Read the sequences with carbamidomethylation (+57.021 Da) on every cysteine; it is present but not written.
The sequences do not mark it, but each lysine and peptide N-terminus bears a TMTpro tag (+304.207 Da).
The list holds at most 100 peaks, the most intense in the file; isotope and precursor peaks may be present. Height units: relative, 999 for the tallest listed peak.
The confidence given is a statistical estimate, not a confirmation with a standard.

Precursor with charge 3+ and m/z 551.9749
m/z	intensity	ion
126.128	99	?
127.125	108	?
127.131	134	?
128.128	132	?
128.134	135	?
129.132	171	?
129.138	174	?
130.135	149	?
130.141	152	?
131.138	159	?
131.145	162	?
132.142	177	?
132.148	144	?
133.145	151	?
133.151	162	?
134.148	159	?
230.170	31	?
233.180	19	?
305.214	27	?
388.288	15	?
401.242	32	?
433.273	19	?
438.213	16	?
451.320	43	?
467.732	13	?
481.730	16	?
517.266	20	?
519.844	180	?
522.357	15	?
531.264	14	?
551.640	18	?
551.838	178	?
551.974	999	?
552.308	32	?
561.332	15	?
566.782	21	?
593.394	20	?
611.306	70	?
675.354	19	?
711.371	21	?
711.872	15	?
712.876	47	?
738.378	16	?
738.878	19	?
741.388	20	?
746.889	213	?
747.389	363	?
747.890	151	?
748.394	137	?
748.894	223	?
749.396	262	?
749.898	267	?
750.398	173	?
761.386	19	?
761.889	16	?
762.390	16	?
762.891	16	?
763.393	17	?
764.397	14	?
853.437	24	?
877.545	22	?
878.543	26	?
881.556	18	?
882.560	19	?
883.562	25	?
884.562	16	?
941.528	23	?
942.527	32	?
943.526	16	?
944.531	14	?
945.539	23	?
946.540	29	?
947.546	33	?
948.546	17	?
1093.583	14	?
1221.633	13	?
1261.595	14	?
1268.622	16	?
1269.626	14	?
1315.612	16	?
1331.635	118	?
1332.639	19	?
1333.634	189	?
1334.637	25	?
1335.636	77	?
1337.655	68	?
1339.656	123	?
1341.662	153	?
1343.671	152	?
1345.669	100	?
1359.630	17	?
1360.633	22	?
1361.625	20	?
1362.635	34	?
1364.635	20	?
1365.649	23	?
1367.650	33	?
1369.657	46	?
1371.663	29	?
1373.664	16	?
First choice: none found

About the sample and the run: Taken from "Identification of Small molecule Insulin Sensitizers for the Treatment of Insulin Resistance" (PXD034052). The sample was sourced from Mus musculus. Recorded for this sample: multiplex: pooled TMTpro-16plex channels of mixed experimental conditions. The digest was prepared with trypsin. Run on Orbitrap Eclipse, fragmented with HCD.